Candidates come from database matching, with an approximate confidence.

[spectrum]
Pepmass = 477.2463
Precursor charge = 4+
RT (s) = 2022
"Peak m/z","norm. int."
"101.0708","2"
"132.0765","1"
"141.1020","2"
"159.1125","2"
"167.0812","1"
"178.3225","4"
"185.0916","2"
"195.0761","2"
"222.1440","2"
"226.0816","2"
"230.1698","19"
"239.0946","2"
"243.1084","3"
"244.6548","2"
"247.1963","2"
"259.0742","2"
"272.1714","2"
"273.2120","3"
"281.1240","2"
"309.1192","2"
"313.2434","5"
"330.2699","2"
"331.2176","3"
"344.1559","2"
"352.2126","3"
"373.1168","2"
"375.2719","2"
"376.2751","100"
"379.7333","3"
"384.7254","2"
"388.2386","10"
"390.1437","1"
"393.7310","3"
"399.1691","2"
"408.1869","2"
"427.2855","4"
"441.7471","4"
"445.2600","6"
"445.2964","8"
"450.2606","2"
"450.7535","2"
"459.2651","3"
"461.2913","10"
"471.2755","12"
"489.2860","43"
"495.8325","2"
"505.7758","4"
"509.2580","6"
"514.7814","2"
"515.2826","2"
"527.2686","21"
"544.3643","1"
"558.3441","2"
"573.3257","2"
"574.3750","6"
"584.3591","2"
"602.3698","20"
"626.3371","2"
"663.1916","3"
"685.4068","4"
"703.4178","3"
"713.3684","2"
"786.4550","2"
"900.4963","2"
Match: [TMT6plex]-TGTLTTNQM[Oxidation]SVC[Trioxidation]K[TMT6plex]
How sure: highly likely, 90%
Alternative assignments: nothing close
Calculated monoisotopic mass: 1904.9589 Da; Error: -1.5 ppm; Explained intensity: 72%; Cleavages seen: 9 of 12; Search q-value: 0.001; From protein: Sarcoplasmic/endoplasmic reticulum calcium ATPase 1 (Atp2a1, Q8R429); Neutral mass: 1904.956 Da
Fragment assignments:
376.2751 → y(1)
527.2686 → y(2)
626.3371 → y(3)
713.3684 → y(4)
331.2176 → b(1)
388.2386 → b(2)
489.2860 → b(3)
602.3698 → b(4)
703.4178 → b(5)
509.2580 → y(2)-H2O
471.2755 → b(3)-H2O
584.3591 → b(4)-H2O
685.4068 → b(5)-H2O
786.4550 → b(6)-H2O
900.4963 → b(7)-H2O
461.2913 → a(3)
574.3750 → a(4)
243.1084 → NQ internal
344.1559 → TNQ internal
390.1437 → NQM[Oxidation] internal
101.0708 → immonium Q
230.1698 → tag ion

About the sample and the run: Species sampled: Mus musculus. Recorded for this sample: strain: C57BL/6J; material: quadriceps muscle; extract: TiO2 phosphopeptide enrichment (acetyl-lysine flow-through); sex: female; mixed groups: young, aged, aged + Corylin, pooled reference. The protein sample was treated with trypsin for digestion. Spectra were acquired on Orbitrap Fusion Lumos.